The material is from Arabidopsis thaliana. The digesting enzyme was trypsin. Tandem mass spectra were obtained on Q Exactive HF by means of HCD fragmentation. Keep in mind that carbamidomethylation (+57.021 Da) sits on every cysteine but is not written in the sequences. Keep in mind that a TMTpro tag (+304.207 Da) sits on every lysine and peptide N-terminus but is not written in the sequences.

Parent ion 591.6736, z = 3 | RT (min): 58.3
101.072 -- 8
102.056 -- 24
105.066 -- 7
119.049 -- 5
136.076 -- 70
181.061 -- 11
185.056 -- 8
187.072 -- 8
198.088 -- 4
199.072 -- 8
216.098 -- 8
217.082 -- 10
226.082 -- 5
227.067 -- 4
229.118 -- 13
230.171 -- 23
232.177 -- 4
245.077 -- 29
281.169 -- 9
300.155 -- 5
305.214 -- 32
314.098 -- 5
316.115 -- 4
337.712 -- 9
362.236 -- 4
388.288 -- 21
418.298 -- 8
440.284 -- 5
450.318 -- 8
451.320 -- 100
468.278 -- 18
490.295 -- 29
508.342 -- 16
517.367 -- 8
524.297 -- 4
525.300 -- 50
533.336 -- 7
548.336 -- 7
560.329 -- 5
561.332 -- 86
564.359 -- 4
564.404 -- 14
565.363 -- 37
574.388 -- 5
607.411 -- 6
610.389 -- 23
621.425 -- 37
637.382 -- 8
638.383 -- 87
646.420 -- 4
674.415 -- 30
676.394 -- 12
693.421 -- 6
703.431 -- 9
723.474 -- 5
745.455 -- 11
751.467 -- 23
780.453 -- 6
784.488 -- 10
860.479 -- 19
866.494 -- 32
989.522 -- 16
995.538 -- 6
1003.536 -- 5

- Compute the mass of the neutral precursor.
  Taking the proton mass 1.00728 off the m/z and then multiplying by 3 gives 1771.999 Da.

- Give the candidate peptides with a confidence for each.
  GQALADEYGIK (near certain)

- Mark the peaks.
  451.32 (y1), 561.33 (b3), 136.08 (immonium Y), 621.43 (y3), 305.21 (whole tag), 674.42 (b4), 490.30 (b2), 102.06 (immonium E), 860.48 (b6), 989.52 (b7), 564.40 (y2), 745.46 (b5), 784.49 (y4), 101.07 (immonium Q), 533.34 (a3), 300.16 (int LAD), 646.42 (a4), 362.24 (b1), 316.12 (int ADE)

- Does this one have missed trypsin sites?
  Missed cleavages: none.

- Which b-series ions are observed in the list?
  b1, b2, b3, b4, b5, b6 and b7.

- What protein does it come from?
  Ras-related protein RABE1c (RABE1C, P28186), residues 144 to 154 (other genes whose proteins hold it: 4).